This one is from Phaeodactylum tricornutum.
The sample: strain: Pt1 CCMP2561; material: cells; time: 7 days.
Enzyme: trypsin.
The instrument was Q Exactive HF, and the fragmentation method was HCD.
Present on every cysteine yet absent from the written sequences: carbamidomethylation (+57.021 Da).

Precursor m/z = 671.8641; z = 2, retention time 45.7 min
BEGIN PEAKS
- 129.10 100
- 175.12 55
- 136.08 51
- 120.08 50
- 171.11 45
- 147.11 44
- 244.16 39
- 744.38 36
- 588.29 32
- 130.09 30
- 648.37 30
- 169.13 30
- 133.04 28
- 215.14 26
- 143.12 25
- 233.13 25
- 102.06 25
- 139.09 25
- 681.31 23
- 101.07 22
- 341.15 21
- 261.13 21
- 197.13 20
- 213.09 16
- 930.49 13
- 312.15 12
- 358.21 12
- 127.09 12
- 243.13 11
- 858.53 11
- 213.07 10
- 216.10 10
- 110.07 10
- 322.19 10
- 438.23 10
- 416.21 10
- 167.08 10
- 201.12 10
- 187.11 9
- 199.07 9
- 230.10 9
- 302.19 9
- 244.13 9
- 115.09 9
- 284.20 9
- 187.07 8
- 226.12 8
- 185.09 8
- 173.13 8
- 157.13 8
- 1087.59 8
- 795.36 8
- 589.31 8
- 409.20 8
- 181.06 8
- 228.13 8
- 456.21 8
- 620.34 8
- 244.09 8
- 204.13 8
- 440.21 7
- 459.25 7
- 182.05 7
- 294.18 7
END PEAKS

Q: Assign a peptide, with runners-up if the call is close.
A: LGLESVGVETNPK
Estimated probability: 0.99
Alternative assignments: none found

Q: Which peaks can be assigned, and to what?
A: 147.11 y1 | 244.16 y2 | 358.21 y3 | 459.25 y4 | 588.29 y5 | 744.38 y7 | 930.49 y9 | 171.11 b2 | 284.20 b3 | 129.10 y1-18 | 130.09 y1-17 | 143.12 a2 | 226.12 int SVG-18 | 244.13 int SVG | 102.06 imm E

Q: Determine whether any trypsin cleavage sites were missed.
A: Zero missed sites.